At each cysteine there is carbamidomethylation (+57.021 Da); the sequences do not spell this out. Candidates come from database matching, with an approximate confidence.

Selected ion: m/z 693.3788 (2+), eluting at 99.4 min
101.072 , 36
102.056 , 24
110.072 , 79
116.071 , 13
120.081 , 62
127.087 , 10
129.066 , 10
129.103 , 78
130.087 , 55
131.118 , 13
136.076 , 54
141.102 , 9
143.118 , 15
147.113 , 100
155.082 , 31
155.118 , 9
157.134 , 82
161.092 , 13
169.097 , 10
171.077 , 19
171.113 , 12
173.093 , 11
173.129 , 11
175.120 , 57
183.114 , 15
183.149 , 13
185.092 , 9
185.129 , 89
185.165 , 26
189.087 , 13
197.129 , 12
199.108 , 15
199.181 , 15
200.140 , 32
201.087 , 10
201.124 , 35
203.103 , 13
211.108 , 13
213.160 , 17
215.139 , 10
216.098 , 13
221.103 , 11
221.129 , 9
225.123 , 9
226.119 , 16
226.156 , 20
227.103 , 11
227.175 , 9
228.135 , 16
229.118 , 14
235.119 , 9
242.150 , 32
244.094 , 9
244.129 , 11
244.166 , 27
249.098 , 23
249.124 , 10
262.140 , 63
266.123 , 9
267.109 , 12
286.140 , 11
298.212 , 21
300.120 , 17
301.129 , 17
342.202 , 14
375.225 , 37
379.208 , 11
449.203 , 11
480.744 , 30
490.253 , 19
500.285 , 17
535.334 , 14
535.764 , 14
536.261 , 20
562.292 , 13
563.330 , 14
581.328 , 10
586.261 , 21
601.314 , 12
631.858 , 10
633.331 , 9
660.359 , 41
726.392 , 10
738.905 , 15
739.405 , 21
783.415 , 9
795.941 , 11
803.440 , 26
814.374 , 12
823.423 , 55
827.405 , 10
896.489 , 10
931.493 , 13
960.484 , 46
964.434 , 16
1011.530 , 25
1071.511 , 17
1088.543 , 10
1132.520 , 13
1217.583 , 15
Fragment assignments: 147.11 -> y1, 262.14 -> y2, 375.23 -> y3, 490.25 -> y4, 660.36 -> y6, 823.42 -> y7, 960.48 -> y8, 480.74 -> y8 2+, 1088.54 -> y9, 601.31 -> y10 2+, 185.13 -> b2, 298.21 -> b3, 563.33 -> b5, 726.39 -> b6, 783.42 -> b7, 1011.53 -> b9, 129.10 -> y1-H2O, 130.09 -> y1-NH3, 244.13 -> y2-H2O, 1071.51 -> y9-NH3, 535.76 -> y9-H2O 2+, 536.26 -> y9-NH3 2+, 157.13 -> a2, 535.33 -> a5, 143.12 -> GI-CO internal, 171.11 -> GI internal, 199.18 -> LL-CO internal, 201.12 -> ID-CO internal, 227.18 -> LL internal, 229.12 -> ID internal, 242.15 -> LQ internal, 266.12 -> QH internal, 286.14 -> GID internal, 301.13 -> HY internal, 342.20 -> IDL internal, 379.21 -> LQH internal, 449.20 -> YGID internal, 101.07 -> imm(Q), 110.07 -> imm(H), 136.08 -> imm(Y)
Rank 1: ALLQHYGIDLDK (prob. 99%)
Chemical formula: C63H100N16O19; Calculated mass: 1384.7351 Da; Intensity explained: 57%; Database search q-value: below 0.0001; Source protein: Uncharacterized protein B0310.1 (B0310.1, Q10937); Position in protein: 91-102; Taxon: Caenorhabditis elegans; Observed mass: 1384.743 Da; Stretches of unproven order: A1-L2

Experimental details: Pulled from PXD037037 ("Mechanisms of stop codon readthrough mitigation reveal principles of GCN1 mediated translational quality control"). Species listed for the study: Caenorhabditis elegans and Homo sapiens. The proteins underwent trypsin digestion. The mass spectrometer used was Q Exactive HF, with HCD as the fragmentation method.